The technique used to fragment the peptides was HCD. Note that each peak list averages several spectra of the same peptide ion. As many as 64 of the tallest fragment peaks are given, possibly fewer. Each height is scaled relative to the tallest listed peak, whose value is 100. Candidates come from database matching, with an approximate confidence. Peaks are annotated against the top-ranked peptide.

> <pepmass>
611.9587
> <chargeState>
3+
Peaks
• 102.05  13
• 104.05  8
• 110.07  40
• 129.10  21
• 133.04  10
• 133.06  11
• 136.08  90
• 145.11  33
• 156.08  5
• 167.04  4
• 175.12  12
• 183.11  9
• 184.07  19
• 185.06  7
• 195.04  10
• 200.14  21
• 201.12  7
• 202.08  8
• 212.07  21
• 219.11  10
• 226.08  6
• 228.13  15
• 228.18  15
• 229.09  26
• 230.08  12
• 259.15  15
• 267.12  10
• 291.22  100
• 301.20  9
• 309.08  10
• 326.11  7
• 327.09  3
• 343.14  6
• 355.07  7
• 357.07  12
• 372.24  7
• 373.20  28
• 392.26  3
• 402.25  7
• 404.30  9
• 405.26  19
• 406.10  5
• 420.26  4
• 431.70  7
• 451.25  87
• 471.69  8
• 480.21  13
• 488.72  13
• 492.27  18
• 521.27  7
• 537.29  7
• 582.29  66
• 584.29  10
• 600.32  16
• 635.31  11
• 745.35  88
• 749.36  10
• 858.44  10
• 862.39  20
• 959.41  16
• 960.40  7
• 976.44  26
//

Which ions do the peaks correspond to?
| m/z | ion |
|---|---|
| 291.22 | y(1) |
| 451.25 | y(2) |
| 582.29 | y(3) |
| 745.35 | y(4) |
| 858.44 | y(5) |
| 259.15 | b(1) |
| 373.20 | b(2) |
| 862.39 | b(6) |
| 976.44 | b(7) |
| 959.41 | b(7)-NH3 |
| 492.27 | a(3) |
| 200.14 | int(NI-CO) |
| 228.13 | int(NI) |
| 229.09 | int(NN) |
| 343.14 | int(NNN) |
| 104.05 | imm M |
| 133.04 | imm C(cam) |
| 136.08 | imm Y |
| 145.11 | whole tag |
| 960.40 | b(7)-NH3 13C |

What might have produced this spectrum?
[+144.1021]-NNFNNNNIYMC[+57.0215]K[+144.1021] 99%

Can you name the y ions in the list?
y1, y2, y3, y4 and y5.

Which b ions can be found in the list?
b1, b2, b6 and b7.

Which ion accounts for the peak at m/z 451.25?
The ion observed at m/z 451.25 is y(2). It represents the last 2 residues (CK), charge 1+.